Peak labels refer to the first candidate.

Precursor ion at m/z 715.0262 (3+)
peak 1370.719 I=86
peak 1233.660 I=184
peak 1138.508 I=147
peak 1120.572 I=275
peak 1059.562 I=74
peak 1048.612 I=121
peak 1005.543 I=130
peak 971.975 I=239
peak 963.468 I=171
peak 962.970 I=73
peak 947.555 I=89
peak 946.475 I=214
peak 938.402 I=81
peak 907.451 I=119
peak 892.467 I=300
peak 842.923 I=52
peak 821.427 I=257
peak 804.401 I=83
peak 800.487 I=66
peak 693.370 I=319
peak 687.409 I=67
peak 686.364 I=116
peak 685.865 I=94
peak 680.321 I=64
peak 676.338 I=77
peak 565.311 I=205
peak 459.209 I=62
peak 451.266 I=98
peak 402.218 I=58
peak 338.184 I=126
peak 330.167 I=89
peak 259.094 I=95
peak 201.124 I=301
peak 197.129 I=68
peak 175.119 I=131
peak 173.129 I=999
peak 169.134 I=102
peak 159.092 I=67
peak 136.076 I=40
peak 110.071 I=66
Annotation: 175.12 -> y1 +R, 338.18 -> y2 +Y, 451.27 -> y3 +L, 565.31 -> y4 +N, 693.37 -> y5 +Q, 821.43 -> y6 +Q, 892.47 -> y7 +A, 1005.54 -> y8 +I, 1120.57 -> y9 +D, 1233.66 -> y10 +L, 1370.72 -> y11 +H, 685.87 -> y11^2+, 842.92 -> y13^2+ +WQ, 907.45 -> y14^2+ +E, 971.98 -> y15^2+ +E, 201.12 -> b2 +SL, 330.17 -> b3 +E, 459.21 -> b4 +E, 1138.51 -> b9, 676.34 -> y5-17, 804.40 -> y6-17, 962.97 -> y15-18^2+, 963.47 -> y15-17^2+, 173.13 -> a2, 259.09 -> int. EE, 110.07 -> immonium H, 136.08 -> immonium Y, 159.09 -> immonium W, 686.36 -> y11^2+ iso1
Match: SLEEWQHLDIAQQNLYR
Est. probability: 0.99
Elemental formula: C95H143N27O30
Mass error: +3.4 ppm
Matched intensity: 83%
Cleavages seen: 14 of 16
Organism: Homo sapiens
Observed mass: 2142.057 Da
Residues the ladder does not order: S1-L2, W5-Q6

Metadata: The sample was prepared from Homo sapiens. Fragmentation by HCD.